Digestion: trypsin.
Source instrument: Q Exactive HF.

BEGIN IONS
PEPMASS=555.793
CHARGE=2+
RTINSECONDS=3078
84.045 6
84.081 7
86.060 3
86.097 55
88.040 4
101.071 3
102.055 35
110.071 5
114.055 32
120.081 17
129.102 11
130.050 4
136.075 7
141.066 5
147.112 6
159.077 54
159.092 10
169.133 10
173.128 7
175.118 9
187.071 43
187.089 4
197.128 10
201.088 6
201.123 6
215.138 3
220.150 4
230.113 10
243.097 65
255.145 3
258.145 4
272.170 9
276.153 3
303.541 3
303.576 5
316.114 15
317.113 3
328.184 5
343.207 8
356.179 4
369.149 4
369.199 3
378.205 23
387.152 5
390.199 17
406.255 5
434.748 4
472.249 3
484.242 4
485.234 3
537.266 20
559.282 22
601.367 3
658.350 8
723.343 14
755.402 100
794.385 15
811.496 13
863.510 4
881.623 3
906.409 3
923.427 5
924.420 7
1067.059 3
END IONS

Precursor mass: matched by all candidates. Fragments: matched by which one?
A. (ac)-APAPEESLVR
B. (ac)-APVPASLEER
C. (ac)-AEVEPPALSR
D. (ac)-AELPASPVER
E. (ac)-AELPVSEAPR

E

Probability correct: 99%
Annotated peaks:
- y1, 175.12
- y2, 272.17
- y3, 343.21
- y4, 472.25
- y5, 559.28
- y6, 658.35
- y7, 755.40
- y7++, 378.21
- y8++, 434.75
- b1, 114.06
- b2, 243.10
- b3, 356.18
- y2-NH3, 255.15
- y7-H2O++, 369.20
- a1, 86.06
- a3, 328.18
- internal-PV-CO, 169.13
- internal-PV, 197.13
- internal-EA, 201.09
- internal-PVSEA, 484.24
- immonium E-H2O, 84.05
- immonium L/I, 86.10
- immonium E, 102.06